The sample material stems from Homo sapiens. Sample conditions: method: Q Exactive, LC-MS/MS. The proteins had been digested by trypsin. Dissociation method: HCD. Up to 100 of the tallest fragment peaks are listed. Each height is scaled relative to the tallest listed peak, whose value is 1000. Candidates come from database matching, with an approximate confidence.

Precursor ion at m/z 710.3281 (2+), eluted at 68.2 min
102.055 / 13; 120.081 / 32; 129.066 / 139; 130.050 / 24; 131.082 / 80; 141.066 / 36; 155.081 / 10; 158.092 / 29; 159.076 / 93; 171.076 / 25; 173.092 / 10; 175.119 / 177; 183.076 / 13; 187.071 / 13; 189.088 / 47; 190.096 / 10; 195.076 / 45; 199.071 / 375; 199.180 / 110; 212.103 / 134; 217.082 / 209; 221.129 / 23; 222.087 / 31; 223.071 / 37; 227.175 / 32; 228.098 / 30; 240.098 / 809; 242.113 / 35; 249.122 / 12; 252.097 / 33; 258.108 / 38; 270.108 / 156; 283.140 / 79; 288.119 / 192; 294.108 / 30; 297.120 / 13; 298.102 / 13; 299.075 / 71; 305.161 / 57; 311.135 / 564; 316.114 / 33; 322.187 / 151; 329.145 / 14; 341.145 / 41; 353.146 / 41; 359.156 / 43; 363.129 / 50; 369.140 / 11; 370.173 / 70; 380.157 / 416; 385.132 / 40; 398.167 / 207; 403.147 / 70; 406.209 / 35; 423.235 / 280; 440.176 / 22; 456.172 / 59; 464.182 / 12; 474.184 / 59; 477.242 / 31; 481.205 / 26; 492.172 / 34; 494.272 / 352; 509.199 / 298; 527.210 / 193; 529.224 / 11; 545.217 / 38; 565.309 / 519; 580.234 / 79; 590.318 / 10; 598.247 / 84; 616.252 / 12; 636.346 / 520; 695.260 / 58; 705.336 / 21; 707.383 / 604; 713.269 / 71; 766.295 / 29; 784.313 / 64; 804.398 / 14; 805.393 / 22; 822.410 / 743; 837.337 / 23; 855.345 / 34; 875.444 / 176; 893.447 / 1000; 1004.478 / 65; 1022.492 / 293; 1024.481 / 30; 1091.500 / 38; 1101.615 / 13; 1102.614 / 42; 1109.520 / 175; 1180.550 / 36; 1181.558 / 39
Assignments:
ion	m/z
y1 +R	175.119
y2 +F	322.187
y3 +T	423.235
y4 +A	494.272
y5 +A	565.309
y6 +A	636.346
y7 +A	707.383
y8 +D	822.410
y9 +A	893.447
y10 +E	1022.492
y11 +S	1109.520
y12 +A	1180.550
b2 +(pyro)-QQ	240.098
b3 +A	311.135
b4 +S	398.167
b5 +E	527.210
b6 +A	598.247
b7 +D	713.269
b8 +A	784.313
b9 +A	855.345
y1-NH3	158.092
y2-NH3	305.161
y3-NH3	406.209
y4-NH3	477.242
y8-H2O	804.398
y9-H2O	875.444
y10-H2O	1004.478
b2-H2O	222.087
b2-NH3	223.071
b3-NH3	294.108
b4-H2O	380.157
b5-H2O	509.199
b6-H2O	580.234
b7-H2O	695.260
b8-H2O	766.295
b9-H2O	837.337
a2	212.103
a3	283.140
a4	370.173
AS-CO internal	131.082
AS-H2O internal	141.066
AT-H2O internal	155.081
AS internal	159.076
AT internal	173.092
AD internal	187.071
SE-CO internal	189.088
SE-H2O internal	199.071
SE internal	217.082
TF-CO internal	221.129
TF internal	249.122
ADA internal	258.108
ASE-H2O internal	270.108
ASE internal	288.119
EAD-H2O internal	298.102
EAD internal	316.114
ADAA internal	329.145
ASEA internal	359.156
SEAD internal	403.147
imm(E)	102.055
imm(F)	120.081
y12 isotope	1181.558
Potential peptides:
  (pyro)-QQASEADAAAATFR, near certain
Monoisotopic mass: 1418.6426 Da; Precursor error: -0.7 ppm; Backbone bonds with an ion: 12 of 13; Protein: Galactose-1-phosphate uridylyltransferase (GALT, P07902); Protein positions: 12-25; Species: Homo sapiens; Observed mass: 1418.642 Da; Residues the ladder does not order: Q1-Q2